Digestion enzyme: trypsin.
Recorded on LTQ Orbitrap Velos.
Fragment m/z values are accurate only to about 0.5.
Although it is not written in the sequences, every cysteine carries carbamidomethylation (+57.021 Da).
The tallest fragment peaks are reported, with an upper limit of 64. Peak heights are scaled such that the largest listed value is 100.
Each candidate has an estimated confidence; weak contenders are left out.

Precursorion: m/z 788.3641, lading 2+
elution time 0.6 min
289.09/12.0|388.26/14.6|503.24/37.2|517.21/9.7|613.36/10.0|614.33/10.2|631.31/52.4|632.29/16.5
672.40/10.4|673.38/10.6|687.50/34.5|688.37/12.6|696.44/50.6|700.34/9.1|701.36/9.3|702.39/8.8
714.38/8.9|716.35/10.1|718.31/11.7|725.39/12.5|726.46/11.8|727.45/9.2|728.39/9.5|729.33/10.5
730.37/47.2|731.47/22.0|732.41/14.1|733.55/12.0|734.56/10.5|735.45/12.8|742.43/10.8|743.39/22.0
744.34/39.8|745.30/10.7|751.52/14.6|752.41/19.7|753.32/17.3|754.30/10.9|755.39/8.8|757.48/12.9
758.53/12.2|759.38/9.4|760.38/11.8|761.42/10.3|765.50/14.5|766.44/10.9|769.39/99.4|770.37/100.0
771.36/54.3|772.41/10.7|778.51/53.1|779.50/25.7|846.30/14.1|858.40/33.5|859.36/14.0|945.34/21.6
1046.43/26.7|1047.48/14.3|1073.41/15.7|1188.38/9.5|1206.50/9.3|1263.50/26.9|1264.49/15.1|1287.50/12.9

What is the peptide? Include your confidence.
- IAQGCGMQVQDVNR, firm, 99%

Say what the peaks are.
289.09 [y2], 388.26 [y3], 503.24 [y4], 631.31 [y5], 730.37 [y6], 858.40 [y7], 1046.43 [y9], 1206.50 [y10], 1263.50 [y11], 696.44 [y12++], 718.31 [b7], 846.30 [b8], 945.34 [b9], 1073.41 [b10], 1188.38 [b11], 1287.50 [b12], 700.34 [b7-H2O], 731.47 [y6 M+1], 859.36 [y7 M+1], 1047.48 [y9 M+1], 1264.49 [y11 M+1]

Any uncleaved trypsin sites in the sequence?
No missed sites.

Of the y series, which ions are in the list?
y2, y3, y4, y5, y6, y7, y9, y10, y11 and y12.